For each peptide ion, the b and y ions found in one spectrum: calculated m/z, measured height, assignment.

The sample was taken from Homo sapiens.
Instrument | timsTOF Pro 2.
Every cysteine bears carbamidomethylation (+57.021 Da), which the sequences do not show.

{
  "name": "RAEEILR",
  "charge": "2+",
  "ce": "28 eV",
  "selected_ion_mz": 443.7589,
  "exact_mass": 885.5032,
  "mz_array": [288.203, 357.188, 401.287, 486.231, 530.330, 599.315, 659.372, 712.399, 730.409],
  "intensity_array": [87, 51, 25, 100, 31, 52, 21, 29, 44],
  "ann": ["y2+", "b3+", "y3+", "b4+", "y4+", "b5+", "y5+", "b6+", "y6+"]
}

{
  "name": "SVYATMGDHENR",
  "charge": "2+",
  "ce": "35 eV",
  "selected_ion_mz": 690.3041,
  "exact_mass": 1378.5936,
  "mz_array": [289.162, 350.171, 421.208, 522.256, 555.263, 670.290, 727.312, 858.352, 959.400, 1030.437, 1193.500],
  "intensity_array": [22, 100, 43, 25, 75, 39, 43, 31, 42, 40, 10],
  "ann": ["y2+", "b3+", "b4+", "b5+", "y4+", "y5+", "y6+", "y7+", "y8+", "y9+", "y10+"]
}

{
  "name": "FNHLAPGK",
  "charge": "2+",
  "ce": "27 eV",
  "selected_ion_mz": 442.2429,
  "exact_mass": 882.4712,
  "mz_array": [301.187, 372.224, 399.178, 485.308, 512.262, 583.299, 622.367, 680.352, 736.410],
  "intensity_array": [81, 51, 100, 41, 86, 83, 54, 52, 27],
  "ann": ["y3+", "y4+", "b3+", "y5+", "b4+", "b5+", "y6+", "b6+", "y7+"]
}

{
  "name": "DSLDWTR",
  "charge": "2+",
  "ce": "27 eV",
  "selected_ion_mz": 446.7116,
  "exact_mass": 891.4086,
  "mz_array": [203.066, 276.167, 316.150, 431.177, 462.246, 577.273, 690.357, 777.389],
  "intensity_array": [17, 25, 15, 20, 31, 100, 58, 12],
  "ann": ["b2+", "y2+", "b3+", "b4+", "y3+", "y4+", "y5+", "y6+"]
}

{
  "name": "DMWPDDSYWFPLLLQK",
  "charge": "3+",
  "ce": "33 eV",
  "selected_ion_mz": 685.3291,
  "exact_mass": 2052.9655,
  "mz_array": [247.075, 356.242, 388.255, 429.776, 433.154, 501.340, 530.207, 614.424, 711.476, 760.261, 811.417, 847.293, 858.545, 904.456, 1010.356, 1044.624, 1196.435],
  "intensity_array": [23, 31, 30, 50, 25, 26, 27, 30, 100, 12, 27, 23, 18, 26, 28, 25, 6],
  "ann": ["b2+", "y6++", "y3+", "y7++", "b3+", "y4+", "b4+", "y5+", "y6+", "b6+", "y13++", "b7+", "y7+", "y14++", "b8+", "y8+", "b9+"]
}

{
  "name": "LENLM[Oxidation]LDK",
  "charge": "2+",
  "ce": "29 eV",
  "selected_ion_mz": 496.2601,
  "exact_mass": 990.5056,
  "mz_array": [243.134, 262.140, 635.343, 749.386, 878.429],
  "intensity_array": [100, 87, 76, 98, 65],
  "ann": ["b2+", "y2+", "y5+", "y6+", "y7+"]
}

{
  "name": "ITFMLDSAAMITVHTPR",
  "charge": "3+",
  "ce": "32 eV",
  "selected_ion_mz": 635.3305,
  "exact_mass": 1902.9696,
  "mz_array": [272.172, 362.207, 373.219, 493.248, 510.278, 513.282, 592.316, 606.332, 609.347, 649.830, 706.372, 710.394, 771.892, 823.478, 845.426, 865.436, 879.428, 895.950, 950.465, 954.519, 1025.556, 1096.593, 1183.625, 1298.652],
  "intensity_array": [76, 69, 51, 50, 54, 38, 15, 51, 100, 91, 82, 89, 14, 31, 50, 14, 81, 51, 47, 15, 35, 47, 32, 27],
  "ann": ["y2+", "b3+", "y3+", "b4+", "y4+", "y9++", "y11++", "b5+", "y5+", "y12++", "y13++", "y6+", "y14++", "y7+", "y15++", "b16++", "b8+", "y16++", "b9+", "y8+", "y9+", "y10+", "y11+", "y12+"]
}

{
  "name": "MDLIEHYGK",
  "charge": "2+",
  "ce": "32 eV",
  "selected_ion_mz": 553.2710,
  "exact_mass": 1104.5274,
  "mz_array": [247.075, 360.159, 367.198, 504.257, 633.299, 739.344, 746.383, 859.467, 959.429, 974.494],
  "intensity_array": [61, 100, 73, 27, 40, 65, 44, 67, 48, 29],
  "ann": ["b2+", "b3+", "y3+", "y4+", "y5+", "b6+", "y6+", "y7+", "b8+", "y8+"]
}

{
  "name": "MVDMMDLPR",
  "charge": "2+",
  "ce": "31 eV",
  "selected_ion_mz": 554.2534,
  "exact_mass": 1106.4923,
  "mz_array": [231.116, 272.172, 346.143, 385.256, 500.283, 631.323, 762.364, 877.391, 976.459],
  "intensity_array": [28, 58, 50, 83, 62, 51, 28, 100, 31],
  "ann": ["b2+", "y2+", "b3+", "y3+", "y4+", "y5+", "y6+", "y7+", "y8+"]
}

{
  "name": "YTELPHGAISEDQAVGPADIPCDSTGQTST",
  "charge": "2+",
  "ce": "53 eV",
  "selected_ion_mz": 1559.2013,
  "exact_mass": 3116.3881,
  "mz_array": [493.225, 507.245, 594.273, 681.305, 741.357, 796.332, 798.378, 869.415, 956.363, 982.499, 1053.415, 1069.531, 1166.499, 1198.574, 1281.526, 1313.601, 1449.616, 1506.638, 1611.765],
  "intensity_array": [34, 12, 47, 56, 41, 22, 36, 50, 52, 23, 100, 11, 11, 30, 38, 26, 12, 11, 48],
  "ann": ["y5+", "b4+", "y6+", "y7+", "b6+", "y8+", "b7+", "b8+", "y9+", "b9+", "y10+", "b10+", "y11+", "b11+", "y12+", "b12+", "y14+", "y15+", "b15+"]
}

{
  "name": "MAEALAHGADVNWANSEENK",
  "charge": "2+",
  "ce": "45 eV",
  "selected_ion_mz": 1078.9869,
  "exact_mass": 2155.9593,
  "mz_array": [390.198, 403.165, 516.249, 519.241, 587.286, 720.316, 724.345, 781.366, 791.353, 967.430, 977.432, 1066.499, 1190.544, 1433.629],
  "intensity_array": [56, 71, 32, 100, 32, 68, 15, 17, 36, 15, 53, 36, 17, 15],
  "ann": ["y3+", "b4+", "b5+", "y4+", "b6+", "y6+", "b7+", "b8+", "y7+", "b10+", "y8+", "b11+", "y10+", "y13+"]
}

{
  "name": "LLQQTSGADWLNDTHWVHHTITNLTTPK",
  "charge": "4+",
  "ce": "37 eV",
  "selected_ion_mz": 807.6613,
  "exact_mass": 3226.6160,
  "mz_array": [355.234, 483.293, 563.317, 584.340, 631.846, 671.372, 774.436, 840.902, 842.950, 887.520, 950.987, 1008.008, 1064.550, 1100.537, 1215.104],
  "intensity_array": [18, 18, 18, 18, 71, 39, 16, 66, 69, 52, 69, 16, 42, 100, 55],
  "ann": ["b3+", "b4+", "y10++", "b5+", "y11++", "b6+", "y7+", "b15++", "y14++", "y8+", "y16++", "y17++", "y18++", "b10+", "y20++"]
}

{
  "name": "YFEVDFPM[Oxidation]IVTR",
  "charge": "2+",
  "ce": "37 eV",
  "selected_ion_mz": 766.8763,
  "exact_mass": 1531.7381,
  "mz_array": [311.139, 375.235, 440.182, 488.319, 539.250, 654.277, 732.407, 801.345, 879.476, 994.503, 1093.571, 1222.614],
  "intensity_array": [81, 70, 100, 70, 16, 91, 80, 62, 70, 64, 42, 64],
  "ann": ["b2+", "y3+", "b3+", "y4+", "b4+", "b5+", "y6+", "b6+", "y7+", "y8+", "y9+", "y10+"]
}